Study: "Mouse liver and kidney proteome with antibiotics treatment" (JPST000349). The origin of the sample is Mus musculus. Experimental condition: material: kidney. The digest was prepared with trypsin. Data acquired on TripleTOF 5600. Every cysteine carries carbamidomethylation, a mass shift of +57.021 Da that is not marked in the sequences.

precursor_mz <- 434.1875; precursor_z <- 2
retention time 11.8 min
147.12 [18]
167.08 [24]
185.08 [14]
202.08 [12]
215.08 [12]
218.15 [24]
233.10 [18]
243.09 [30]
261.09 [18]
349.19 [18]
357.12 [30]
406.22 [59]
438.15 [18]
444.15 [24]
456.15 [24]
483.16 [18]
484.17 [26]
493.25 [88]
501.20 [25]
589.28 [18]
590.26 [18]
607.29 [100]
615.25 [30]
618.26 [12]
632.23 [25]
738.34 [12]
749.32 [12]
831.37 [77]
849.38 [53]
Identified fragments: y2 = 218.15; y3 = 349.19; y5 = 493.25; y6 = 607.29; y7 = 738.34; b2 = 261.09; y6-H2O = 589.28; y6-NH3 = 590.26; b3-H2O = 357.12; b4-H2O = 444.15; int. NS = 202.08
Putative IDs: {"EMNSGMAK": "99%"}
Error: -2.5 ppm
Intensity explained: 42%
Protein: Solute carrier family 12 member 1 (Slc12a1, P55014)
Protein's organism: Mus musculus
Observed mass: 866.360 Da